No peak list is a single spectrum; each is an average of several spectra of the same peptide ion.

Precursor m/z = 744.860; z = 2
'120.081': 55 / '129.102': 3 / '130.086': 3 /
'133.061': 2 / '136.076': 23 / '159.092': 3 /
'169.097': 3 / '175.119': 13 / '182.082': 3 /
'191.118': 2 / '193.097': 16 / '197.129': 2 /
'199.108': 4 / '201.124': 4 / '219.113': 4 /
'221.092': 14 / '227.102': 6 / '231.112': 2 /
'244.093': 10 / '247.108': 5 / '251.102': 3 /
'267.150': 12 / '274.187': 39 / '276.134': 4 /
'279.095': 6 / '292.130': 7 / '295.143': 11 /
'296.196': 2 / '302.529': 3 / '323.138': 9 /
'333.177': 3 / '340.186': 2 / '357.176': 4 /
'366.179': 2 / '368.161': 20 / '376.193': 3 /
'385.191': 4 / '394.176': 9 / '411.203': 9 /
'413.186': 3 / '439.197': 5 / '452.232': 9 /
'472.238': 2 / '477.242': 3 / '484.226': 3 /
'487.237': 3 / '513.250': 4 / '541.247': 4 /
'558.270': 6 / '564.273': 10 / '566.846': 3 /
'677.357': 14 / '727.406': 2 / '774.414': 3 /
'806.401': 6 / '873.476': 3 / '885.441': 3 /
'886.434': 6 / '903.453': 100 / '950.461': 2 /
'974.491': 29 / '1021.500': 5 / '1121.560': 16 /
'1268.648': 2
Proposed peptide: GYFFAPELSTSNR (almost certain, 99%)
Elemental formula: C68H97N17O21; Theoretical neutral mass: 1487.7045 Da; Bond coverage: 10 of 12; Protein match: D-2-hydroxyglutarate dehydrogenase (ydiJ, P77748); Species: Escherichia coli; Stretches of unproven order: G1-Y2, S11-N12
Matched peaks:
'120.081': 55 imm. F / '129.102': 3 none / '130.086': 3 none /
'133.061': 2 none / '136.076': 23 imm. Y / '159.092': 3 none /
'169.097': 3 int. AP / '175.119': 13 y1 / '182.082': 3 none /
'191.118': 2 int. FA-CO / '193.097': 16 a2 / '197.129': 2 none /
'199.108': 4 int. PE-CO / '201.124': 4 int. LS / '219.113': 4 int. FA /
'221.092': 14 b2 / '227.102': 6 int. PE / '231.112': 2 none /
'244.093': 10 none / '247.108': 5 none / '251.102': 3 none /
'267.150': 12 int. FF-CO / '274.187': 39 none / '276.134': 4 none /
'279.095': 6 none / '292.130': 7 none / '295.143': 11 int. FF /
'296.196': 2 none / '302.529': 3 none / '323.138': 9 none /
'333.177': 3 none / '340.186': 2 int. PEL / '357.176': 4 none /
'366.179': 2 int. FFA / '368.161': 20 b3 / '376.193': 3 y3 /
'385.191': 4 none / '394.176': 9 none / '411.203': 9 none /
'413.186': 3 none / '439.197': 5 none / '452.232': 9 y8++ /
'472.238': 2 none / '477.242': 3 y4 / '484.226': 3 none /
'487.237': 3 none / '513.250': 4 none / '541.247': 4 none /
'558.270': 6 none / '564.273': 10 y5 / '566.846': 3 none /
'677.357': 14 y6 / '727.406': 2 none / '774.414': 3 none /
'806.401': 6 y7 / '873.476': 3 none / '885.441': 3 y8-H2O /
'886.434': 6 y8-NH3 / '903.453': 100 y8 / '950.461': 2 none /
'974.491': 29 y9 / '1021.500': 5 none / '1121.560': 16 y10 /
'1268.648': 2 none

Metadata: Sample: Escherichia coli. Dissociation method: HCD.